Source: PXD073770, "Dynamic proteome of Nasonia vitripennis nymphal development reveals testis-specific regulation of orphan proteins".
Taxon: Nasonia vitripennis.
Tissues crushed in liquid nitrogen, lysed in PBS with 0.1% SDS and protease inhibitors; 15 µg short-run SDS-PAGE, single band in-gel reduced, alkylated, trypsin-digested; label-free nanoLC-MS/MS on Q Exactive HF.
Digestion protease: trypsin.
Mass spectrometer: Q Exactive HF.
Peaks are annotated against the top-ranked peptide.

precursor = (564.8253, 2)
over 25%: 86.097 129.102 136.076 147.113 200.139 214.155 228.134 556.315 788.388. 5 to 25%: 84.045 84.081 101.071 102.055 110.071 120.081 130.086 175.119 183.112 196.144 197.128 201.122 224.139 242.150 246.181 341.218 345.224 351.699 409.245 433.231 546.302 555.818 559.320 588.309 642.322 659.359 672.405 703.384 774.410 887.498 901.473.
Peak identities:
ion	m/z
imm. L/I	86.097
y1-H2O	129.102
y1	147.113
imm. Y	136.076
parent-NH3++	556.315
a2	214.155
parent-H2O++	555.818
imm. H	110.071
y7	887.498
y6	774.410
imm. K-NH3	84.081
b6-H2O++	351.699
y4	546.302
y1-NH3	130.086
y3	409.245
y2	246.181
b2-H2O	224.139
b2	242.150
a1	101.071
b7-H2O++	433.231
imm. Q-NH3	84.045
Proposed sequence: QLLDLHYVK (confident)
Calculated monoisotopic mass: 1127.6339 Da
Mass error: +1.9 ppm
Intensity explained: 58%
Bonds covered: 6 of 8
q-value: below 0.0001
Probably mixed in: NLIEAGADGLR, charge 2, m/z 564.80; its peaks: y1 175.119, b2 228.134, b3 341.218, y3 345.224, y6 588.309, y8 788.388, y9 901.473